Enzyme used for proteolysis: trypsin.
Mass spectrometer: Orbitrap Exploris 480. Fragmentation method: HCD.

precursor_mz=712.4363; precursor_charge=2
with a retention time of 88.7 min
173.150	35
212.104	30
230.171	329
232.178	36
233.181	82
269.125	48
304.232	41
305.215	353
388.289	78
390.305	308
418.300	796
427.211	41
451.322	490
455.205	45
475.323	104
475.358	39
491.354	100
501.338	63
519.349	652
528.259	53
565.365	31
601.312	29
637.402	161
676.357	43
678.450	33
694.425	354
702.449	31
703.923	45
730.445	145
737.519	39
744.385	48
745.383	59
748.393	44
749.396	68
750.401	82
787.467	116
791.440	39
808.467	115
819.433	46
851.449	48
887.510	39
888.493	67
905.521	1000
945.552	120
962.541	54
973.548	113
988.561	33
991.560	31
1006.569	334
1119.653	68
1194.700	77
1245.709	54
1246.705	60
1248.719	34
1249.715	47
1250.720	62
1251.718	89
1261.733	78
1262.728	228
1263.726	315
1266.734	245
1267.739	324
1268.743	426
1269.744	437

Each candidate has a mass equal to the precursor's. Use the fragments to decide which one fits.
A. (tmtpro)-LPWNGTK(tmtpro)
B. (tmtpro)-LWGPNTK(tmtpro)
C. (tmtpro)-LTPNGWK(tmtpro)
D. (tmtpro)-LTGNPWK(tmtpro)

(C)
Matches among the b and y ions: 4 for A, 4 for B, 11 for C and 8 for D.

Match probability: 99%
Annotation:
m/z 451.322: y1
m/z 637.402: y2
m/z 694.425: y3
m/z 808.467: y4
m/z 905.521: y5
m/z 1006.569: y6
m/z 418.300: b1
m/z 519.349: b2
m/z 730.445: b4
m/z 787.467: b5
m/z 973.548: b6
m/z 791.440: y4-NH3
m/z 888.493: y5-NH3
m/z 988.561: y6-H2O
m/z 501.338: b2-H2O
m/z 390.305: a1
m/z 491.354: a2
m/z 702.449: a4
m/z 945.552: a6
m/z 703.923: p-NH3^2
m/z 212.104: internal-PN
m/z 269.125: internal-PNG
m/z 455.205: internal-PNGW
m/z 305.215: cleaved tag